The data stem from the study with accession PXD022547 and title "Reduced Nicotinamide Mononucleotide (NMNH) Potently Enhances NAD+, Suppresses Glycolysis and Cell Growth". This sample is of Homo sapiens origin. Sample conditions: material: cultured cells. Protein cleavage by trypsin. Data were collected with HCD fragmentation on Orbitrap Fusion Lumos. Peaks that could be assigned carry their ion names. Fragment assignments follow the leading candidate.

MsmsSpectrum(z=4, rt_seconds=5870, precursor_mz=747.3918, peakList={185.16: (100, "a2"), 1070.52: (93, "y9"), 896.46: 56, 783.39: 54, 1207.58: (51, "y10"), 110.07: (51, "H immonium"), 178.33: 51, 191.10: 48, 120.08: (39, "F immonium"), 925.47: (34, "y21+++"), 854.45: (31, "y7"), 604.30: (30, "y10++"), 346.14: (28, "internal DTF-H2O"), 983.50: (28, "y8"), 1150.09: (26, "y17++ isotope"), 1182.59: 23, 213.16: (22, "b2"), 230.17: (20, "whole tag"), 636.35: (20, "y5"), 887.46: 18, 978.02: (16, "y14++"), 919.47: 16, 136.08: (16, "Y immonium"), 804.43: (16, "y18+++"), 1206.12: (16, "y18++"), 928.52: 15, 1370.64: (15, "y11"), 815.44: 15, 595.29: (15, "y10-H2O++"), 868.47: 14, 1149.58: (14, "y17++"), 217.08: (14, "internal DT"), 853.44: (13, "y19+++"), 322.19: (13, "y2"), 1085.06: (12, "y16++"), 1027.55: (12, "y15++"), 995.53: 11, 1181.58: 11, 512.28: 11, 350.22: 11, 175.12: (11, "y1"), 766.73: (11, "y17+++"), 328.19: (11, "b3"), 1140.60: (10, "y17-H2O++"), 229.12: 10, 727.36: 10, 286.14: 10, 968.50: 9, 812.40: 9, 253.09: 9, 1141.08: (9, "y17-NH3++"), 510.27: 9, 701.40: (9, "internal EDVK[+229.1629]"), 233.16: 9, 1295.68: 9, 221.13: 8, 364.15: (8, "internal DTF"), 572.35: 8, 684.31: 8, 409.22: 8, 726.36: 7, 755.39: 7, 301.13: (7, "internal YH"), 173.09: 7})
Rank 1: LVDTFLEDVK[+229.1629]NLYHSEAFSINFR [99%]
Formula: C135[13C]4H209N32[15N]O40; Mass error: -1.9 ppm; Explained intensity: 62%; Backbone bonds with an ion: 16 of 22; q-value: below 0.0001; From protein: Alpha-1-antiproteinase (SERPINA1, P34955); Species: Bos taurus; Neutral mass: 2985.538 Da